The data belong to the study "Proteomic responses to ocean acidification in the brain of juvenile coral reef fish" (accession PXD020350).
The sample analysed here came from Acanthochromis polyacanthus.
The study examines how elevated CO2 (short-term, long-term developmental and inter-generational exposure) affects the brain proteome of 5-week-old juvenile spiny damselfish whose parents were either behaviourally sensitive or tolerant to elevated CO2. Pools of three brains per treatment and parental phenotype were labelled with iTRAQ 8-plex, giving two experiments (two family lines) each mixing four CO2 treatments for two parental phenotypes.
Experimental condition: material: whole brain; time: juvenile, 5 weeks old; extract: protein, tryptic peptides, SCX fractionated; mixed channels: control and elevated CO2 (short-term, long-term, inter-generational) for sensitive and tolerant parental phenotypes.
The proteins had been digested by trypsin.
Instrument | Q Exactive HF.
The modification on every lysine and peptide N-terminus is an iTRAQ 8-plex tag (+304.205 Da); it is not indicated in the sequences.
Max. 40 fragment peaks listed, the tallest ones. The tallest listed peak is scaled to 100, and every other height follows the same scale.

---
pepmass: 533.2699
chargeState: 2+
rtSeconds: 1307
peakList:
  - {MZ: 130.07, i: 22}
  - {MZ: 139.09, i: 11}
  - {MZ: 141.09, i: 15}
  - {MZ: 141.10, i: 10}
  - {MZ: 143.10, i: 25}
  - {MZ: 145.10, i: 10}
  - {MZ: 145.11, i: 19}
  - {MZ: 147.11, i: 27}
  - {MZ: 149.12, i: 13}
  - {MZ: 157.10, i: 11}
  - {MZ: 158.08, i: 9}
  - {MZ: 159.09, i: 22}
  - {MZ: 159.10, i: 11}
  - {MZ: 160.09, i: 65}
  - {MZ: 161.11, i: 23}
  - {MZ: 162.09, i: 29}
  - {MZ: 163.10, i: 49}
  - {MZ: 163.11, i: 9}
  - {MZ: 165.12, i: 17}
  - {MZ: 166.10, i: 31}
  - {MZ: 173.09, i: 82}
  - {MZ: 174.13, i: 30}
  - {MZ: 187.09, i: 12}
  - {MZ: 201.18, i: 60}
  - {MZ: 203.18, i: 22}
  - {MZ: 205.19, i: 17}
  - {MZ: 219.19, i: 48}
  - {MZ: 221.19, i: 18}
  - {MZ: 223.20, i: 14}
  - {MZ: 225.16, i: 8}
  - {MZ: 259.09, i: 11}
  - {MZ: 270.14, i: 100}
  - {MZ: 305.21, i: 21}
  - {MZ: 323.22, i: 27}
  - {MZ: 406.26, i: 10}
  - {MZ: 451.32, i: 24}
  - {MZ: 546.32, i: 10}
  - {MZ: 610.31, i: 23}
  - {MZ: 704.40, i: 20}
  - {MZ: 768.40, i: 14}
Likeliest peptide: TM[Oxidation]GWPPG
Posterior probability: 95%
Next best: none
Molecular formula: C41[13C]7H72N11[15N]O13S | Monoisotopic mass: 1064.5268 Da | Mass error: -1.4 ppm | Explained intensity: 27% | Protein's organism: Acanthochromis polyacanthus
Labelled peaks: W immonium = 159.09 | y2 = 173.09 | y3 = 270.14 | whole tag = 305.21 | b1 = 406.26 | b3-CH4SO = 546.32 | b3 = 610.31